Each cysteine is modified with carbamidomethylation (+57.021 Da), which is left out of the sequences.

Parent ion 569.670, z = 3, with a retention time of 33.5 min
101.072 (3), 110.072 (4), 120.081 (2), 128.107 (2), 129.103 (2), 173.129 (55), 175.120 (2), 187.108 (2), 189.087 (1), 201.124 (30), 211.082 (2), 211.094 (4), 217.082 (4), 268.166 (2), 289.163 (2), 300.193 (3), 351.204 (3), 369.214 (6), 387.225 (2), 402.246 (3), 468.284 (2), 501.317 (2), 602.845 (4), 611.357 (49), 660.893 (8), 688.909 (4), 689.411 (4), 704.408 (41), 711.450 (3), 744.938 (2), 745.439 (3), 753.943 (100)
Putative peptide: TVVSVPQREPLVLGGR, 0.99
PTMs: none
Monoisotopic mass: 1705.9839 Da
From protein: Proline-rich nuclear receptor coactivator 1 (PNRC1, Q12796)
Location: 2-17
Measured neutral mass: 1705.988 Da
What each peak is: 101.072: Imm-Q, 173.129: a2, 175.120: y1, 187.108: internal-VS, 201.124: b2, 289.163: y3, 300.193: b3, 369.214: b4-H2O, 387.225: b4, 402.246: y4, 468.284: b5-H2O, 501.317: y5, 602.845: y11-NH3^2+, 611.357: y11^2+, 660.893: y12^2+, 704.408: y13^2+, 711.450: y7, 744.938: y14-H2O^2+, 745.439: y14-H2O^2+ 13C, 753.943: y14^2+

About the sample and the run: Sample: Homo sapiens. Conditions of this sample: strain: U2OS; material: cells; method: Q Exactive HF; fraction: F6. Peptides were produced with trypsin as the protease. The data were collected using HCD fragmentation.